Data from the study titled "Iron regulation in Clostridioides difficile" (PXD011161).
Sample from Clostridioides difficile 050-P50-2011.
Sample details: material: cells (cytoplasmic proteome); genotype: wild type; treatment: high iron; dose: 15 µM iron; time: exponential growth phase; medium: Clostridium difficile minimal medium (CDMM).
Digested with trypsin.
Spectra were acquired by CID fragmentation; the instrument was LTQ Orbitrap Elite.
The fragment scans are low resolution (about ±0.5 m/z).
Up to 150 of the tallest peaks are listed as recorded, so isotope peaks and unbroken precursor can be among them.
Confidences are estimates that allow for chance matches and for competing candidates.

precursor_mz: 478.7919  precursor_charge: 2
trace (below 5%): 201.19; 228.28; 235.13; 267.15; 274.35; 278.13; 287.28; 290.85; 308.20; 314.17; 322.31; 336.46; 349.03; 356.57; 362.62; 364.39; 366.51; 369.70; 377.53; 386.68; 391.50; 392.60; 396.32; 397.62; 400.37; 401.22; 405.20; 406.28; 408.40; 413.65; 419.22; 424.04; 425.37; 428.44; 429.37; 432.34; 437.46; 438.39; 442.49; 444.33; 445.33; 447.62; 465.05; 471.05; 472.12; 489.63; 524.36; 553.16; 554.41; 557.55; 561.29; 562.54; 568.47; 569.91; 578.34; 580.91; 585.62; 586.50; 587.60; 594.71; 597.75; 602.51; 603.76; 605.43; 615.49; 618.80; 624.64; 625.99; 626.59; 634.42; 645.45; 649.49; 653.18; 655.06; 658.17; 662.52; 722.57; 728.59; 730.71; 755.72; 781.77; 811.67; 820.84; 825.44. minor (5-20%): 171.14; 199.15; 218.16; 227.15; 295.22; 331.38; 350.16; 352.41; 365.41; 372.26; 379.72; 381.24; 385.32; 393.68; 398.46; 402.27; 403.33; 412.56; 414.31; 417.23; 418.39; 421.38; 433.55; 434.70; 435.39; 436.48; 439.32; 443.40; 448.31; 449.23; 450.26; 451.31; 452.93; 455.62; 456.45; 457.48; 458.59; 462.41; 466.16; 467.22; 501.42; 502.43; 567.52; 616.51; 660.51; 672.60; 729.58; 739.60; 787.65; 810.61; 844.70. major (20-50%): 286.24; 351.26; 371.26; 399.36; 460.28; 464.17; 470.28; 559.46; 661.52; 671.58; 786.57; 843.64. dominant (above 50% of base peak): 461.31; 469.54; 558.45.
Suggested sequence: LGN[Deamidated]LGGLIAK - confident
Modifications: deamidation on N3; Formula: C43H77N11O13; Monoisotopic mass: 955.5702 Da; Explained intensity: 36%; Neutral mass: 955.569 Da
Annotated peaks: 558.45 is y6; 469.54 is precursor-18^2; 786.57 is y8; 371.26 is a4; 286.24 is b3; 559.46 is y6 iso1; 843.64 is y9; 671.58 is y7; 399.36 is b4; 501.42 is y5; 787.65 is y8 iso1; 456.45 is b5; 844.70 is y9 iso1; 672.60 is y7 iso1; 739.60 is b8; 810.61 is b9; 171.14 is b2; 218.16 is y2; 502.43 is y5 iso1; 439.32 is b5-17; 331.38 is y3; 400.37 is b4 iso1; 811.67 is b9 iso1